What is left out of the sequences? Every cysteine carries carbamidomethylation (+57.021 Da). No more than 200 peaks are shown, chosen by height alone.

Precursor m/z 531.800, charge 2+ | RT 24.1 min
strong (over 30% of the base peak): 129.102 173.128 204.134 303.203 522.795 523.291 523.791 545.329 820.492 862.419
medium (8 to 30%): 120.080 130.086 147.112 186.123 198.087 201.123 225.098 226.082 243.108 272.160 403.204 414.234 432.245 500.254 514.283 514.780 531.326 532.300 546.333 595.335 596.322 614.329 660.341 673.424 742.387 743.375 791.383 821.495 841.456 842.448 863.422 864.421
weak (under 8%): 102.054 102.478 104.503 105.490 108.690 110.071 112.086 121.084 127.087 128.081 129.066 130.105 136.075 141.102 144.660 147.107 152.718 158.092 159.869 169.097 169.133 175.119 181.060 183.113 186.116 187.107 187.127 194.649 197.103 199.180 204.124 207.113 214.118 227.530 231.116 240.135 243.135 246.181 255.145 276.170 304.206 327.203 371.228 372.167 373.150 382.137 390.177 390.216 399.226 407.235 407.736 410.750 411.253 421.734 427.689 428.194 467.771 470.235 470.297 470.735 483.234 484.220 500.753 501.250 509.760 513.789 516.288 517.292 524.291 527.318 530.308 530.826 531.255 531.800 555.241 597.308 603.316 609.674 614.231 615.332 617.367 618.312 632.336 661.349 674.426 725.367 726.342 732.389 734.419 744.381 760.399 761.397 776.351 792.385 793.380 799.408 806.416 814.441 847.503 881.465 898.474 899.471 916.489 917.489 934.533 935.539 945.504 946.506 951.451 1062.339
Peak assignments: 102.054 Imm-E, 120.080 Imm-F, 121.084 Imm-F 13C, 129.102 y1-H2O, 130.086 y1-NH3, 130.105 y1-H2O 13C, 147.112 y1, 186.123 y2-H2O, 187.107 y2-NH3, 187.127 y2-H2O 13C, 204.134 y2, 225.098 b2-H2O, 226.082 b2-NH3, 243.108 b2, 243.135 int. LE, 276.170 int. FK, 303.203 y3, 304.206 y3 13C, 371.228 int. KLE, 372.167 b3-H2O, 373.150 b3-NH3, 390.177 b3, 390.216 int. NFK, 399.226 int. LEVG, 410.750 y7 2+, 411.253 y7 2+ 13C, 414.234 y4-H2O, 432.245 y4, 467.771 y8 2+, 470.297 int. KLEV, 501.250 b4-NH3, 522.795 p-H2O 2+, 523.291 p-NH3 2+, 523.791 p-NH3 2+ 13C, 524.291 p-NH3 2+ 13C2, 527.318 y5-H2O, 531.800 p 2+, 545.329 y5, 546.333 y5 13C, 614.329 b5-NH3, 615.332 b5-NH3 13C, 673.424 y6, 674.426 y6 13C, 742.387 b6-H2O, 743.375 b6-NH3, 744.381 b6-NH3 13C, 760.399 b6, 761.397 b6 13C, 820.492 y7, 821.495 y7 13C, 841.456 b7-H2O, 898.474 b8-H2O, 899.471 b8-H2O 13C, 916.489 b8, 934.533 y8, 935.539 y8 13C
Candidate peptides:
* QNFKLEVGK | 99%
PTMs: none
Backbone bonds with an ion: 8 of 8
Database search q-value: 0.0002
From protein: CARDB domain-containing protein (Fjoh_0549, A5FMI0)
Protein positions: 60-68
Measured neutral mass: 1061.585 Da

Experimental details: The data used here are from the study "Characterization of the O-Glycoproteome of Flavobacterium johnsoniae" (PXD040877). Species sampled: Flavobacterium johnsoniae UW101. Sample conditions: strain: UW101; extract: SDS-PAGE gel bands, trypsin digest. The digest was prepared with trypsin. The measurements were made on Orbitrap Fusion Lumos.